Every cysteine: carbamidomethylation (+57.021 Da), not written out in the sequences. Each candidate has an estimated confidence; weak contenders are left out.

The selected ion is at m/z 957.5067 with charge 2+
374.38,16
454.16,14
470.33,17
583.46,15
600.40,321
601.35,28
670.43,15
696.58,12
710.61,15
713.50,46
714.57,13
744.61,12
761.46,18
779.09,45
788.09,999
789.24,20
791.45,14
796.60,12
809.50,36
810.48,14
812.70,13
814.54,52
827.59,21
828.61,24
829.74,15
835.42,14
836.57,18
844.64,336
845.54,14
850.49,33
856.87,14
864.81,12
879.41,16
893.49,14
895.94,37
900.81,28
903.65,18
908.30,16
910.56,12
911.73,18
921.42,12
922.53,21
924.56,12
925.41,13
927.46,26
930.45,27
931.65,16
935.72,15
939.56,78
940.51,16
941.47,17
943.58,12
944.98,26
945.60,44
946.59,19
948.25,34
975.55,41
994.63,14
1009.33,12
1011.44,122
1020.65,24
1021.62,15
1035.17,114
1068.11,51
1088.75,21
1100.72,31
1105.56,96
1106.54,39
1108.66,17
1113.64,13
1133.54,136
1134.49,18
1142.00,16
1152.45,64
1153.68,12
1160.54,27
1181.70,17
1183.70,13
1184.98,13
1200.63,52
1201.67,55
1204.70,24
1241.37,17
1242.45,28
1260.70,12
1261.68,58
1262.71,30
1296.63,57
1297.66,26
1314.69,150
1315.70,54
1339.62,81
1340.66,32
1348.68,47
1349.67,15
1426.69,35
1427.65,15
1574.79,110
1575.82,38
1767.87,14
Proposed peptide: LILPESGVCMTIPEGAVK
Probability: 99%
Lower-ranked matches: -
Molecular formula: C84H144N20O26S2; Intensity explained: 59%; Backbone bonds with an ion: 10 of 17; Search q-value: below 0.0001
Fragment annotation: y15++ (788.09), y16++ (844.64), y6+ (600.40), b12+ (1314.69), y15+ (1574.79), y10+ (1105.56), y12+ (1261.68), b12-H2O+ (1296.63), b11+ (1201.67), b12+ M+1 (1315.70), y8+ (814.54), y13+ (1348.68), y7+ (713.50), y9+ (945.60), y10+ M+1 (1106.54), y15+ M+1 (1575.82), b8+ (809.50), b10+ (1100.72), y12+ M+1 (1262.71), y6+ M+1 (601.35), b12-H2O+ M+1 (1297.66), y9-H2O+ (927.46), y11+ (1204.70), y9+ M+1 (946.59), y13+ M+1 (1349.67), b8+ M+1 (810.48), y7+ M+1 (714.57)

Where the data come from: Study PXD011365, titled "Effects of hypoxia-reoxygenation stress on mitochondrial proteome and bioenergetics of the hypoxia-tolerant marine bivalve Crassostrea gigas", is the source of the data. Sample species: Magallana gigas. Experimental condition: material: gill mitochondria; extract: phosphoprotein-enriched mitochondrial proteins. Proteins were proteolysed with trypsin. The fragment scans are low resolution (about ±0.5 m/z).